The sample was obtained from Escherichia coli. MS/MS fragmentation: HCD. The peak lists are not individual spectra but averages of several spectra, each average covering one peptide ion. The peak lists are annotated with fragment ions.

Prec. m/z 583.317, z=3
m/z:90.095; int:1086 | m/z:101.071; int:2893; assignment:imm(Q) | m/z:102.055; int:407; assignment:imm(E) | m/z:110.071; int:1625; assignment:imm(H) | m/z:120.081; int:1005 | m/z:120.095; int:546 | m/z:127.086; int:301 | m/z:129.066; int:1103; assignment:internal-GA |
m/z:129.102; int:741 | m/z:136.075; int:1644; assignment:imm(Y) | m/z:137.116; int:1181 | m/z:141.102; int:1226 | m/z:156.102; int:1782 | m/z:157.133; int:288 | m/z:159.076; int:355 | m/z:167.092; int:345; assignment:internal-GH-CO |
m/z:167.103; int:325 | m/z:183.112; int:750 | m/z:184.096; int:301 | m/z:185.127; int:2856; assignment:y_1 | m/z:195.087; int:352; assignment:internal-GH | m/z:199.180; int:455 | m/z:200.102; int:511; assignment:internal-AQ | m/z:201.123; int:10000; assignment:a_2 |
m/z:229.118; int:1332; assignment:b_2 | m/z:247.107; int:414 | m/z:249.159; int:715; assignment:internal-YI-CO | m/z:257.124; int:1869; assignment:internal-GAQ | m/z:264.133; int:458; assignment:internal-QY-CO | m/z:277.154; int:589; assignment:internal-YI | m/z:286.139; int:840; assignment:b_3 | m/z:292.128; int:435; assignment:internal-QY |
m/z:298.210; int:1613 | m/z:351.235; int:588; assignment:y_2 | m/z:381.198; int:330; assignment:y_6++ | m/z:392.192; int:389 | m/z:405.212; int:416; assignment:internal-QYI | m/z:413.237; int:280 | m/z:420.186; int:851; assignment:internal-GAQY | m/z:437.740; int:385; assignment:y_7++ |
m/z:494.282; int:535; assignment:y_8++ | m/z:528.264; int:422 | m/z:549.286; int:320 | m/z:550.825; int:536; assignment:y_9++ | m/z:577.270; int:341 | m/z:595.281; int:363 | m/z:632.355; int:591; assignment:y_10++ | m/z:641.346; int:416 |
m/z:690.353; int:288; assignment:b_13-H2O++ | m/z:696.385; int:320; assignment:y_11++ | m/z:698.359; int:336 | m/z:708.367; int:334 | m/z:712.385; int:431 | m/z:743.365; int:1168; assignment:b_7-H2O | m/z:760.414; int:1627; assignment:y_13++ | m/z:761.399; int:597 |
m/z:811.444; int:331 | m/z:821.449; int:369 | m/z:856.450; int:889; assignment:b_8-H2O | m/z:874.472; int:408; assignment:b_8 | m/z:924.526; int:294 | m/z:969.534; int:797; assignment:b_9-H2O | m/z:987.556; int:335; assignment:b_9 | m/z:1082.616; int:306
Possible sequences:
1) DIGAQYIIIGHSER[+10.0083]R[+10.0083] [very high]
PTMs: a heavy SILAC label on R14 and a heavy SILAC label on R15; Elemental formula: C63[13C]12H122N16[15N]8O23; Theoretical neutral mass: 1746.9280 Da; Intensity explained: 68%; Protein match: Triosephosphate isomerase (tpiA, P0A858); Organism: Escherichia coli